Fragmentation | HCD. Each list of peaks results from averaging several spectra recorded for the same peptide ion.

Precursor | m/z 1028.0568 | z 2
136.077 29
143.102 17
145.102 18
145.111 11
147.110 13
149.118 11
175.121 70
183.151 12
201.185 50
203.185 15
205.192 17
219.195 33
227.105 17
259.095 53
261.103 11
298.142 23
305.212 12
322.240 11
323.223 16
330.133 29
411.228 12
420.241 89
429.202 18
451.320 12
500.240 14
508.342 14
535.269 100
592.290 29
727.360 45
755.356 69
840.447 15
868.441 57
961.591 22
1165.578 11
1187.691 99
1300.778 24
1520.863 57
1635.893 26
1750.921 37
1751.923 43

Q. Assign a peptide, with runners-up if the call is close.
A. [iTRAQ8plex]-DDGYLPEALLNYLVR
P(correct): 99%

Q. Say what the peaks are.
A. 136.077 imm. Y, 175.121 y1, 227.105 internal-PE, 298.142 internal-PEA, 305.212 intact tag, 411.228 internal-LPEA, 420.241 b1, 535.269 b2, 592.290 b3, 727.360 a4, 755.356 b4, 840.447 a5, 868.441 b5, 961.591 y8, 1165.578 b8, 1187.691 y10, 1300.778 y11, 1520.863 y13, 1635.893 y14